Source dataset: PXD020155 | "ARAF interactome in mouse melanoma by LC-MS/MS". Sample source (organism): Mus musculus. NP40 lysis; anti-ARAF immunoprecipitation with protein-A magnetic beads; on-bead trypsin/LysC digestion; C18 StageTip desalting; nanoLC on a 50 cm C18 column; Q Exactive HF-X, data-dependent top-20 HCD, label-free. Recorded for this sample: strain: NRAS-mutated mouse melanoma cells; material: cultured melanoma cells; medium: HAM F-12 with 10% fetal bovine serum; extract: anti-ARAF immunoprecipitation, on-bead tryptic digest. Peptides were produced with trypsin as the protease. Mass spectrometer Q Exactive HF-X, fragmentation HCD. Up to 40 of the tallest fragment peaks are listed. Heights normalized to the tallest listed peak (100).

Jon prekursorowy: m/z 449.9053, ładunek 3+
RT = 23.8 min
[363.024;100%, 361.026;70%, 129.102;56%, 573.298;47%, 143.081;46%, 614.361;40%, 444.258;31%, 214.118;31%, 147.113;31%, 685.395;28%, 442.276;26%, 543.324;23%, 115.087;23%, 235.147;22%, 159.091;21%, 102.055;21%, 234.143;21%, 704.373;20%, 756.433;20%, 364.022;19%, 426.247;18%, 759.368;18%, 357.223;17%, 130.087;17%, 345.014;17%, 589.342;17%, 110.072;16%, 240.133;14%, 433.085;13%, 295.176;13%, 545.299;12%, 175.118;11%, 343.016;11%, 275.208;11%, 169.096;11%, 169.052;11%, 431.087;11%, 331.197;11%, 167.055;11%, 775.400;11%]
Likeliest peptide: RSLSEADWQKK
ID confidence: 99%
Runners-up: none
Modifications: none
Chemical formula: C58H94N18O19
Backbone bonds with an ion: 7 of 10
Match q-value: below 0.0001
From protein: Methionine-R-sulfoxide reductase B2, mitochondrial (Msrb2, Q78J03)
Position in protein: 40-50
Species: Mus musculus
Matched peaks: 102.055: imm. E, 129.102: y1-H2O, 130.087: y1-NH3, 147.113: y1, 159.091: imm. W, 214.118: b4-NH3²⁺, 275.208: y2, 295.176: y4²⁺, 357.223: b3, 426.247: b4-H2O, 444.258: b4, 573.298: b5, 589.342: y4, 704.373: y5, 759.368: b7, 775.400: y6